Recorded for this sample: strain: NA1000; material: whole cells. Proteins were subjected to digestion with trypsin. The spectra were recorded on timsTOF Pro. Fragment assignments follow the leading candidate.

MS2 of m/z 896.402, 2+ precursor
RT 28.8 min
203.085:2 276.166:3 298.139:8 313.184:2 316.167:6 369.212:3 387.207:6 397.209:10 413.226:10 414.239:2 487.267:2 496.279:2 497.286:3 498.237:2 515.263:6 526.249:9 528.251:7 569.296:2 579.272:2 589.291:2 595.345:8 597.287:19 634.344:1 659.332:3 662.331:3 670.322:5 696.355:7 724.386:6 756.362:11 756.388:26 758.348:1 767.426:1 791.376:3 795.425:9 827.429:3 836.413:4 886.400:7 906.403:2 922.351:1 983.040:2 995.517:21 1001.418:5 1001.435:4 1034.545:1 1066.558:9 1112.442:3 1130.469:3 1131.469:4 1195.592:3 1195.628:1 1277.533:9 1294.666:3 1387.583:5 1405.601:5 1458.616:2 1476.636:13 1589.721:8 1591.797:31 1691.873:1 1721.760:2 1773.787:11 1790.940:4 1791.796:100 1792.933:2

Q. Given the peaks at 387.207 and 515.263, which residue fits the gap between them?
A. The separation is 128.056, consistent with glutamine (Q) at residue mass 128.059.

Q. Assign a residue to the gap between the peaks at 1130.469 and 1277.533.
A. Observed difference: 147.064. Matching residue: phenylalanine (F). Residue mass: 147.068.

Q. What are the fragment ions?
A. 276.166: y2 | 413.226: y3 | 528.251: y4 | 670.322: y6 | 886.400: y8 | 1001.435: y9 | 1130.469: y10 | 1277.533: y11 | 1405.601: y12 | 1476.636: y13 | 1589.721: y14 | 203.085: b2 | 316.167: b3 | 387.207: b4 | 515.263: b5 | 662.331: b6 | 791.376: b7 | 906.403: b8 | 1112.442: y10-H2O | 1387.583: y12-H2O | 1458.616: y13-H2O | 498.237: b5-NH3 | 487.267: a5 | 1791.796: parent | 313.184: internal IAQ

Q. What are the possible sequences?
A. AMIAQFEDESAADHTR - 99%
Likely also present: VVPAEVEAPAAPPTNEAK, charge 2, m/z 895.47; its peaks: 496.279: b5 | 595.345: b6 | 659.332: y6 | 724.386: b7 | 756.388: y7 | 795.425: b8 | 827.429: y8 | 995.517: y10 | 1034.545: b11 | 1066.558: y11 | 1195.592: y12 | 1294.666: y13 | 1591.797: y16